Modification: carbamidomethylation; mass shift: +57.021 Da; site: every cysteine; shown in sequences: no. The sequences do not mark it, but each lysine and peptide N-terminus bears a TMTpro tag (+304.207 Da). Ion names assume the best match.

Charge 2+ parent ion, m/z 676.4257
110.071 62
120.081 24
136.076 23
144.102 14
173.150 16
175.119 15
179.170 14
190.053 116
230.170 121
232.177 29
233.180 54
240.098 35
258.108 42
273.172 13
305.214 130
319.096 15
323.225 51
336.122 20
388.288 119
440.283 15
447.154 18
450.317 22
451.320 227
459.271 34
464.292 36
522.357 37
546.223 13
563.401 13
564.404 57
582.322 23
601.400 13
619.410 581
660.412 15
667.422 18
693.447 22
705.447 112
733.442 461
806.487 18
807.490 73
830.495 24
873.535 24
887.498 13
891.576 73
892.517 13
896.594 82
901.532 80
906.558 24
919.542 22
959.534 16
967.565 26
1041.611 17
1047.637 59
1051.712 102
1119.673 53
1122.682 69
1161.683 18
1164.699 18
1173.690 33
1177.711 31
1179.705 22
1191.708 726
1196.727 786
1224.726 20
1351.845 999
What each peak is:
parent	1351.845
y3	619.410
b4	733.442
y1	451.320
intact tag	305.214
a4	705.447
b6	901.532
y2	522.357
y6-NH3++	459.271
a6	873.535
b5	830.495
parent-H2O++	667.422
y3-H2O	601.400
Sequences that fit: {"LIDSPAK": "fair"}

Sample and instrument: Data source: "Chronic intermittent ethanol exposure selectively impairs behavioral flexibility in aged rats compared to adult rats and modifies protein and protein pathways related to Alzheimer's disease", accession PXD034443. Derived from Rattus norvegicus. Sample details: material: hippocampus; time: young adult (8 weeks old at start); tmt mix: ethanol gavage and water gavage rats; fraction: 6. Enzyme used for proteolysis: trypsin. The spectra were recorded on Q Exactive HF.